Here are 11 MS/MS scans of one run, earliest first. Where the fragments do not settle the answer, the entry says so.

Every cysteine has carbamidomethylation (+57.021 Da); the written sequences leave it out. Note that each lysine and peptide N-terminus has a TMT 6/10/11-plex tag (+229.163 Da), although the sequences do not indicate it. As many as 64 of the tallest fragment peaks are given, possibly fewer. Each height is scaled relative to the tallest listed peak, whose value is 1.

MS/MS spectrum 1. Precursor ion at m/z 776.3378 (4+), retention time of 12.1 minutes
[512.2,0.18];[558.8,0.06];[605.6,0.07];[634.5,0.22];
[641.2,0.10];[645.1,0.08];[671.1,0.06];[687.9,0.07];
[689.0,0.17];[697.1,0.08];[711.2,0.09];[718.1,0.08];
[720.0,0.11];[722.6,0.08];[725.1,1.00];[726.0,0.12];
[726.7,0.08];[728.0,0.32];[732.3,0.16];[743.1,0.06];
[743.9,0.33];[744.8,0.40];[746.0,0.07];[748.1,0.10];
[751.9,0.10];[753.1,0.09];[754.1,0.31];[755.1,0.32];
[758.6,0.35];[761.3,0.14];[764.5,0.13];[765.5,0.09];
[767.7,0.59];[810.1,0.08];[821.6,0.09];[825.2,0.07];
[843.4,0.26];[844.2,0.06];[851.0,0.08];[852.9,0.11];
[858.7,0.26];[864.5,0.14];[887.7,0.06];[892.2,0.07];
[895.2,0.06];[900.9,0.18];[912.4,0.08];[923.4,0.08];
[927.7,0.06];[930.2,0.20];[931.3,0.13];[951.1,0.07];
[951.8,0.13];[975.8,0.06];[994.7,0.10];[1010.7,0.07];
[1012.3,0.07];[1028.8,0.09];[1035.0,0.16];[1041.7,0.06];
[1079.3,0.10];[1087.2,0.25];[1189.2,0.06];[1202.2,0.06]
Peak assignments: 728.0 is y6+, 843.4 is y7+, 1087.2 is b18++, 930.2 is y8+, 512.2 is y4+, 689.0 is b4+, 761.3 is y14-H2O++, 931.3 is y8+ 13C, 994.7 is b16++, 1079.3 is y20++, 641.2 is y5+, 1028.8 is y19++, 711.2 is y6-NH3+, 671.1 is b4-H2O+, 844.2 is y7+ 13C, 1202.2 is y11+
Sequence: DQSEQETSDADQHVTSNASDSESSYR, 0.99
Calculated mass: 3101.3133 Da
Share of listed intensity explained: 24%
Order not fixed by the main ion series: D1-E4, Q5-E6, S8-T15, N17-A18, S23-R26

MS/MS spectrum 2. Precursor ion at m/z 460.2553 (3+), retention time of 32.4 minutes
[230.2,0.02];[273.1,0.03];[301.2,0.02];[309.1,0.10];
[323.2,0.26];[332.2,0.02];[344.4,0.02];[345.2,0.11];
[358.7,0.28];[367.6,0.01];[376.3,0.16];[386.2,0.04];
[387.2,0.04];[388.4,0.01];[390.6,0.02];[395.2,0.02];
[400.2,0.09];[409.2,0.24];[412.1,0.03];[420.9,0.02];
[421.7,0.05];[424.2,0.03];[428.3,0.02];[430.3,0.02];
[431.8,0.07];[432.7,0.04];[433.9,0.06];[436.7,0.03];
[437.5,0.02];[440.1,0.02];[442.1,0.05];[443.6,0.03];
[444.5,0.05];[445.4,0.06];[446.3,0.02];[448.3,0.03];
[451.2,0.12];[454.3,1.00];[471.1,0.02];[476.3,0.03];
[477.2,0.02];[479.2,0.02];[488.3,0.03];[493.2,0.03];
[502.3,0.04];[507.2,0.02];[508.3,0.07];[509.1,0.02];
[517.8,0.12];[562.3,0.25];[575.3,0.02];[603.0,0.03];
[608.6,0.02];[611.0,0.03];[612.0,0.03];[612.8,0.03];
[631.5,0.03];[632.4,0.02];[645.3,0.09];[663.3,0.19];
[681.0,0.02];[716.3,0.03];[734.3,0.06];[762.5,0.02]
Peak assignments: 454.3 is precursor-H2O+++, 358.7 is b4++ or y4-H2O++, 323.2 is b3++, 562.3 is y2+, 409.2 is b5++, 663.3 is y3+, 376.3 is y1+, 517.8 is y6++, 345.2 is b1+, 400.2 is b5-H2O++, 645.3 is b3+, 508.3 is b2+, 734.3 is y4+, 502.3 is b6++, 716.3 is b4+
Sequence: DYHATWK, 0.99
Calculated mass: 1377.7447 Da
Share of listed intensity explained: 66%
Order not fixed by the main ion series: none

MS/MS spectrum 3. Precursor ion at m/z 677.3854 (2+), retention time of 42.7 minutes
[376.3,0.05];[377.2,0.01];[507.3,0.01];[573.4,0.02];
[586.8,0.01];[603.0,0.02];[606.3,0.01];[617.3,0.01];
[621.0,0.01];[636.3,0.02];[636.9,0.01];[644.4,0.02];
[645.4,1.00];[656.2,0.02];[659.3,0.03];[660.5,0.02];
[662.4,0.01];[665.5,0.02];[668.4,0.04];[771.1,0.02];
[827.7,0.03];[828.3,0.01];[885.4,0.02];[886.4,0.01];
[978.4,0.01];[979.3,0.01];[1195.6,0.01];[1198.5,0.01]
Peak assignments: 376.3 is y1+, 668.4 is precursor-H2O++, 377.2 is y1+ 13C
Sequence: SICM(+15.99)IQK, 0.65; alternatively MLSTANMK, 0.15

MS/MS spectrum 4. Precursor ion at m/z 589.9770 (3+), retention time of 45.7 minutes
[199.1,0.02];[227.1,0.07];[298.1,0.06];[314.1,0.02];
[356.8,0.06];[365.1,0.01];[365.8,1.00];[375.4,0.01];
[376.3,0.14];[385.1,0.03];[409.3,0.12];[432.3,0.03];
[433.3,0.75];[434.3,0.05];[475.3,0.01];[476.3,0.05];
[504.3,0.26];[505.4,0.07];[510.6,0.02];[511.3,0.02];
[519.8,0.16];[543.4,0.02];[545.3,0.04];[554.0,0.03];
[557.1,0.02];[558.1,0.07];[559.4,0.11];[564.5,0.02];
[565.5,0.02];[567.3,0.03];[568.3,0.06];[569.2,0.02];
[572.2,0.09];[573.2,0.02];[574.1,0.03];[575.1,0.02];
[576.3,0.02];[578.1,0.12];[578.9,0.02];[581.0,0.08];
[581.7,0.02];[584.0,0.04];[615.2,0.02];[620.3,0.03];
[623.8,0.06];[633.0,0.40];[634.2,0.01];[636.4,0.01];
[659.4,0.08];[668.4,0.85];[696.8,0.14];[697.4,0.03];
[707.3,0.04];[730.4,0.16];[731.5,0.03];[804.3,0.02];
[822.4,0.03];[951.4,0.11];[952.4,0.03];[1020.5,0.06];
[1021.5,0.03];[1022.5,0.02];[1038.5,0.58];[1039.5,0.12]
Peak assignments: 365.8 is y5++, 668.4 is b10++, 433.3 is y2+, 1038.5 is b7+, 633.0 is b9++, 504.3 is y3+, 730.4 is y5+, 519.8 is b7++, 376.3 is y1+, 696.8 is b11++, 409.3 is y6++, 1039.5 is b7+ 13C, 559.4 is b8-H2O++, 951.4 is b6+, 659.4 is b10-H2O++, 505.4 is y3+ 13C, 1020.5 is b7-H2O+, 568.3 is b8++, 623.8 is b9-H2O++, 434.3 is y2+ 13C, 476.3 is b6++, 707.3 is b4+, 1021.5 is b7-H2O+ 13C, 620.3 is b3+, 822.4 is b5+, 731.5 is y5+ 13C, 952.4 is b6+ 13C
Sequence: LNYSDESPEAGK, 0.99
Calculated mass: 1766.9092 Da
Share of listed intensity explained: 82%
Order not fixed by the main ion series: L1-Y3

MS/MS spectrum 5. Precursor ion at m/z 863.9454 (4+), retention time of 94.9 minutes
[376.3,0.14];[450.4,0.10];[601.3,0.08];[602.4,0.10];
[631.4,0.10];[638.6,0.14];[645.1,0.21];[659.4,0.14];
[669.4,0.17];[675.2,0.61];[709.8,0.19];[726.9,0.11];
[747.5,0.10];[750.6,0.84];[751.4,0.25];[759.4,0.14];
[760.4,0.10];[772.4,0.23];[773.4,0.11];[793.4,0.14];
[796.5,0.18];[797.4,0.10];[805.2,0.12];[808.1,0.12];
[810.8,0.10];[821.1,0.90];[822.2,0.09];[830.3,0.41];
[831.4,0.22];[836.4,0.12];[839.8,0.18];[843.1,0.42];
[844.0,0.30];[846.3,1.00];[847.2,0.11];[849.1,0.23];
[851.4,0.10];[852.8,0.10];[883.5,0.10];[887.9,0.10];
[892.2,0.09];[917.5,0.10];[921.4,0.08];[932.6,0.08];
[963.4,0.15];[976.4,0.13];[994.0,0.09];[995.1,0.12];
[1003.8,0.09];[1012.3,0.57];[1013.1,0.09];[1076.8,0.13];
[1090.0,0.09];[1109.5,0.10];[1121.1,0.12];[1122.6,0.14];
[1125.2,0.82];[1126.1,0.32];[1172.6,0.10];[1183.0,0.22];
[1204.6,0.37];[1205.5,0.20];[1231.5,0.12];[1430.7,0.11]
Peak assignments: 846.3 is y21+++, 750.6 is y18+++, 1125.2 is y18++, 675.2 is y16+++, 1012.3 is y16++, 830.3 is b6+, 1204.6 is b10+, 831.4 is b6+ 13C, 1183.0 is y19++, 1205.5 is b10+ 13C, 796.5 is y12++, 963.4 is y15++, 376.3 is y1+, 659.4 is y4+, 759.4 is b5+, 976.4 is y7+, 1076.8 is y17++, 1430.7 is b12+, 917.5 is b7+, 887.9 is b15++, 883.5 is y14++, 601.3 is y9++
Sequence: DTSLLASATDPEPCSSPHRPQMVSPVSK, 0.99
Calculated mass: 3451.7481 Da
Share of listed intensity explained: 50%
Order not fixed by the main ion series: D1-L5, A8-T9, P17-R19, P20-Q21, M22-S24, P25-S27

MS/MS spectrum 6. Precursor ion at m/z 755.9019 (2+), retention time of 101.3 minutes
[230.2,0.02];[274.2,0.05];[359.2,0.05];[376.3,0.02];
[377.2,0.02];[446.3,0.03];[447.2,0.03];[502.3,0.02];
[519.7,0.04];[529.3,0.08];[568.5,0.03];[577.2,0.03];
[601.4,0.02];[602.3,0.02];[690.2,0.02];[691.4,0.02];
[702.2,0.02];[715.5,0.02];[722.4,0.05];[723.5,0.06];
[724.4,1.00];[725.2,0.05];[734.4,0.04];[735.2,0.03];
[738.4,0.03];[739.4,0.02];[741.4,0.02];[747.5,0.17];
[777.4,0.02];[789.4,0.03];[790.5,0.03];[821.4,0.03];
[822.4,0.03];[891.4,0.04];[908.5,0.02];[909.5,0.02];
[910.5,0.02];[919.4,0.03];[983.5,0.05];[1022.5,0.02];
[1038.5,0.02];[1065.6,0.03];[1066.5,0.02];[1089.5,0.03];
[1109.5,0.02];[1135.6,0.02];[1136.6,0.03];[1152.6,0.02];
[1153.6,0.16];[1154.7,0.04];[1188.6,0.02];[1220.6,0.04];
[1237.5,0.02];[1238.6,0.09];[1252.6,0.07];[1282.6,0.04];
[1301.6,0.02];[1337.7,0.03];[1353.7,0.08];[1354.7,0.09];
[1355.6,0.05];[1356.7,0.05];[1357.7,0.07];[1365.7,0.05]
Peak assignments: 274.2 is y2+, 359.2 is b1+, 722.4 is b4+, 1065.6 is y9+, 821.4 is b5+, 446.3 is b2+, 789.4 is y7+, 1152.6 is y10+, 690.2 is y6+, 1066.5 is y9+ 13C, 908.5 is b6+, 1237.5 is b9+
Sequence: ESFEVSLSEVR, 0.90
Calculated mass: 1509.7878 Da
Share of listed intensity explained: 11%
Order not fixed by the main ion series: F3-E4, L7-E9, V10-R11

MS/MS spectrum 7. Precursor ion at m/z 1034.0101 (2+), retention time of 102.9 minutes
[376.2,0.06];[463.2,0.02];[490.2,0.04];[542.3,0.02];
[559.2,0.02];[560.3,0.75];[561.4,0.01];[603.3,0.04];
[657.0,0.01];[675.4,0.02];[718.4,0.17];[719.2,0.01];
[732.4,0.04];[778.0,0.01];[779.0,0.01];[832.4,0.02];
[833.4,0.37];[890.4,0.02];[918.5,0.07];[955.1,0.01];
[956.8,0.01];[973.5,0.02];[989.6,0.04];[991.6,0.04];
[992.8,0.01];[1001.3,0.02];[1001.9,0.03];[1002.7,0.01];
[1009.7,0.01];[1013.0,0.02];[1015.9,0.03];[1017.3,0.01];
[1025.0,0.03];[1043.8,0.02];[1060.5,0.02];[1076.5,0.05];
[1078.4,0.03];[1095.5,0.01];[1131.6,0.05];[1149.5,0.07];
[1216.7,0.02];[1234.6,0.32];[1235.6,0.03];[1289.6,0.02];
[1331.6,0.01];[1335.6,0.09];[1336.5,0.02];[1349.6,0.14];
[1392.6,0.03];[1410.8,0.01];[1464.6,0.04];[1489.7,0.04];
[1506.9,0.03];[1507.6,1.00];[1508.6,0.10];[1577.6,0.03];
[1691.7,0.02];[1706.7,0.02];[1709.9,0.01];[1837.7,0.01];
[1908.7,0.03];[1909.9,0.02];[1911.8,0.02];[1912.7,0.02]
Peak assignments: 1507.6 is b12+, 560.3 is y3+, 833.4 is b5+, 1234.6 is y10+, 718.4 is b4+, 1349.6 is y11+, 1508.6 is b12+ 13C, 1335.6 is b10+, 918.5 is y6+, 1149.5 is b9+, 376.2 is y1+, 1131.6 is b9-H2O+, 1076.5 is y8+, 490.2 is b2+, 732.4 is y5+, 1464.6 is y12+, 991.6 is b7+, 1489.7 is b12-H2O+, 603.3 is b3+, 989.6 is y7+, 1078.4 is b8+, 1392.6 is b11+, 1235.6 is y10+ 13C, 1577.6 is y13+, 1025.0 is precursor-H2O++, 675.4 is y4+, 1216.7 is y10-H2O+, 1060.5 is b8-H2O+, 890.4 is b6+, 1691.7 is b14+, 1336.5 is b10+ 13C, 463.2 is y2+, 992.8 is b7+ 13C, 561.4 is y3+ 13C
Sequence: MEIDDGTSAWGDPSK, 0.99
Calculated mass: 2066.0032 Da
Share of listed intensity explained: 88%
Order not fixed by the main ion series: M1-E2

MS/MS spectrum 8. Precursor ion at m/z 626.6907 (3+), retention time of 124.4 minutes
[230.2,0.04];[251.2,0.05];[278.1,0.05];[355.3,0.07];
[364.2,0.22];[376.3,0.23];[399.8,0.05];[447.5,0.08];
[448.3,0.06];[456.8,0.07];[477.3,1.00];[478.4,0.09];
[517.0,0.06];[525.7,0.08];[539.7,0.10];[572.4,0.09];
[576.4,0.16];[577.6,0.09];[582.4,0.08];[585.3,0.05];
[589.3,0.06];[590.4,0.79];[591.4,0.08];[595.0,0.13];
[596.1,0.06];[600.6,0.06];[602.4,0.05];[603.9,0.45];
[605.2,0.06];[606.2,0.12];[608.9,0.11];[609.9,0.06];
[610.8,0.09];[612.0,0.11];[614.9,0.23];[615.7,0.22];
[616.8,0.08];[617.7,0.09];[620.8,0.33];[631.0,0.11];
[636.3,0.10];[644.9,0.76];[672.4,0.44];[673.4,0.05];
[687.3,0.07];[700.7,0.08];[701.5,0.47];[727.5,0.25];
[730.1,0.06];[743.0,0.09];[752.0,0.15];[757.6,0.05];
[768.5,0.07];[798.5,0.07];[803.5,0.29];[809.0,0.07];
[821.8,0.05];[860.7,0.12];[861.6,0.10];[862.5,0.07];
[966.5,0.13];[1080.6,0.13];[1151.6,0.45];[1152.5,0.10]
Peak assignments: 477.3 is y2+, 590.4 is y3+, 644.9 is b9++, 701.5 is b10++, 603.9 is y8++, 1151.6 is b8+, 672.4 is b4+, 620.8 is precursor-H2O+++, 803.5 is b5+, 727.5 is y4+, 376.3 is y1+, 364.2 is y4++, 576.4 is b8++, 752.0 is b11++, 1080.6 is b7+, 966.5 is b6+, 595.0 is y8-H2O++, 1152.5 is b8+ 13C, 572.4 is y3-H2O+, 478.4 is y2+ 13C, 743.0 is b11-H2O++, 591.4 is y3+ 13C, 456.8 is y6++, 768.5 is y11++, 798.5 is y5+, 399.8 is y5++, 673.4 is b4+ 13C
Sequence: LLTDMYNAHLTK, 0.99
Calculated mass: 1877.0487 Da
Share of listed intensity explained: 70%
Order not fixed by the main ion series: L2-D4

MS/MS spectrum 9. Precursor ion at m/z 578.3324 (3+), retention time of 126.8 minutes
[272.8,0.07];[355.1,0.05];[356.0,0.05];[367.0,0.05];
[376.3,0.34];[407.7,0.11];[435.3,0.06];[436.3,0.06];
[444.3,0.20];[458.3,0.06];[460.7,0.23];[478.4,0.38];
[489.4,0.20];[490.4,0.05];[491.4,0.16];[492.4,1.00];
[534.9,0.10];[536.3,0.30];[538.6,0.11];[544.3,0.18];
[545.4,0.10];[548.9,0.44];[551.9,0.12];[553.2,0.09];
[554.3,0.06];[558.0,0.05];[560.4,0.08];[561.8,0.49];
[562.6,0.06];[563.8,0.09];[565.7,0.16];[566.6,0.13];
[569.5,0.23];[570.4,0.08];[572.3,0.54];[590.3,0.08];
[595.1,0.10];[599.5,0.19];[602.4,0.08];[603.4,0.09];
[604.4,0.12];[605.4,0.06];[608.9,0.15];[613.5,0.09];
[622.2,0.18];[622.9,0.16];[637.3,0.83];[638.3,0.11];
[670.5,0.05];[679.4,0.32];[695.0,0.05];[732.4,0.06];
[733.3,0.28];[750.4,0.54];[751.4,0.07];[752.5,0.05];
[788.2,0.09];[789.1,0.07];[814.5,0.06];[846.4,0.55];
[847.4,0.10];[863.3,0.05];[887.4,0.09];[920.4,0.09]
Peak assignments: 492.4 is b6++, 637.3 is y3+, 846.4 is b5+, 572.3 is precursor-H2O+++, 750.4 is y4+, 548.9 is b7++, 376.3 is y1+, 679.4 is b9++, 536.3 is y2+, 733.3 is b4+, 444.3 is y5++, 599.5 is b8++, 847.4 is b5+ 13C, 887.4 is y5+, 590.3 is b8-H2O++, 751.4 is y4+ 13C, 732.4 is y4-H2O+, 435.3 is y5-H2O++, 458.3 is b2+, 670.5 is b9-H2O++, 695.0 is y9++
Sequence: DIFQLHLTCK, 0.99
Calculated mass: 1731.9748 Da
Share of listed intensity explained: 55%
Order not fixed by the main ion series: F3-Q4

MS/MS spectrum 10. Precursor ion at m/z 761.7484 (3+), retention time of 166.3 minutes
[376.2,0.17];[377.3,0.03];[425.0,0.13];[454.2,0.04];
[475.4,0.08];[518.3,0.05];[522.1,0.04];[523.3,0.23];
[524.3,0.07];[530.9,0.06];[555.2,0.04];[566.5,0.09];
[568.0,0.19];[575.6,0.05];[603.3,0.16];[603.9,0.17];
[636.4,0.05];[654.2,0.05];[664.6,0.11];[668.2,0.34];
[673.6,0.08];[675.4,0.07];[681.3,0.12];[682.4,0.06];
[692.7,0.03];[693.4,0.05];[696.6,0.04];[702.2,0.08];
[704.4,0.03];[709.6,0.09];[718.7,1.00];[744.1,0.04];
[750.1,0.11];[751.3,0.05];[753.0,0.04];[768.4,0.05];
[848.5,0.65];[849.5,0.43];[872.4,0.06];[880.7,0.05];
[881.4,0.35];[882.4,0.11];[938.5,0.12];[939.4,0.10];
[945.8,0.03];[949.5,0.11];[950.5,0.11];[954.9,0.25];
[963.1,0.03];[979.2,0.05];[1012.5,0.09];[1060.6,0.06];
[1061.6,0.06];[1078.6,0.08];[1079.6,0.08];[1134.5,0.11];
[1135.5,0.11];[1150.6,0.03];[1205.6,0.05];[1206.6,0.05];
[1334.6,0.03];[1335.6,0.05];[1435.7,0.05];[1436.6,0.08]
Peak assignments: 718.7 is b12++, 848.5 is y5+, 849.5 is y5+ 13C, 881.4 is b6+, 668.2 is b11++, 954.9 is b16++, 523.3 is y2+, 568.0 is b9++, 376.2 is y1+, 603.3 is b10++, 425.0 is y5++, 938.5 is b7+, 681.3 is b4+, 949.5 is y6+, 882.4 is b6+ 13C, 1134.5 is b9+, 709.6 is b12-H2O++, 566.5 is y8-H2O++, 702.2 is y11++, 1078.6 is y7+, 673.6 is y10++, 475.4 is y6++, 524.3 is y2+ 13C, 682.4 is b4+ 13C, 1061.6 is y7-NH3+, 1060.6 is y7-H2O+, 768.4 is b5+, 1435.7 is b12+, 575.6 is y8++, 636.4 is y3+, 1205.6 is b10+, 1334.6 is b11+, 377.3 is y1+ 13C
Sequence: NSSYSLGPVAETPDLFK, 0.99
Calculated mass: 2282.2200 Da
Share of listed intensity explained: 74%
Order not fixed by the main ion series: N1-Y4, P8-V9, P13-D14

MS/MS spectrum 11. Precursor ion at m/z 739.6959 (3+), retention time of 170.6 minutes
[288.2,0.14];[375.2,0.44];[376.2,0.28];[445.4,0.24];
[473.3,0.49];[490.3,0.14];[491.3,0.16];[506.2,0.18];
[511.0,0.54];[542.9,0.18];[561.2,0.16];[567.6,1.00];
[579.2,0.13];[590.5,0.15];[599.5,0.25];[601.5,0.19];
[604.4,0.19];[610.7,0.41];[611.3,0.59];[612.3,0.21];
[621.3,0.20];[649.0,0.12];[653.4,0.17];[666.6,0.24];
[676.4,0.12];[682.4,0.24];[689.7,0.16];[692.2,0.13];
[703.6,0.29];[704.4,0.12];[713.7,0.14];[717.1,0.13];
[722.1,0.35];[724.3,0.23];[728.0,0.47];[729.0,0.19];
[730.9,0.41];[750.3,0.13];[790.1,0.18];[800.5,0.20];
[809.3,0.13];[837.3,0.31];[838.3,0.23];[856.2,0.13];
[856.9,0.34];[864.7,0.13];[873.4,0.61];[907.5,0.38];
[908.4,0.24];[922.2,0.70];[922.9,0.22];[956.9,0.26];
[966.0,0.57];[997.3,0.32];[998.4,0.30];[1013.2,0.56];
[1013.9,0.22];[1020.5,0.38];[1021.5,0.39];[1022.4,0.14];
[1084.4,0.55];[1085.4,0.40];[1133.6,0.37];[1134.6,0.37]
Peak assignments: 567.6 is b9++, 922.2 is b15++, 1084.4 is y9+, 728.0 is y13++, 375.2 is y3+, 610.7 is b10++, 1085.4 is y9+ 13C, 1020.5 is b8+, 907.5 is b7+, 1133.6 is b9+, 997.3 is y8+, 837.3 is y7+, 599.5 is y10++, 908.4 is b7+ 13C, 621.3 is y5+, 542.9 is y9++, 506.2 is y4+, 790.1 is b13-H2O++, 561.2 is b3+, 288.2 is y2+, 490.3 is b2+, 750.3 is y6+, 864.7 is y16++, 676.4 is b4+
Sequence: FLADSSGLLSCSEDMSIR, 0.99
Calculated mass: 2216.0656 Da
Share of listed intensity explained: 42%
Order not fixed by the main ion series: F1-L2, S6-G7, I17-R18

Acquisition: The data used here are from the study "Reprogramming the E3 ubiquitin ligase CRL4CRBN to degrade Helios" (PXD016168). Organism(s): Homo sapiens. Conditions of this sample: run type: fraction series; strain: Jurkat; material: cells; health: T-cell acute lymphoblastic leukemia cell line; time: 4 hours; tmt channels: vehicle (DMSO) x3, ALV1 1 µM, ALV2 1 µM; fraction: 1. Proteins were cut into peptides with trypsin. Instrument: Orbitrap Fusion Lumos (fragmentation by CID). Fragment tolerance: 0.5 m/z.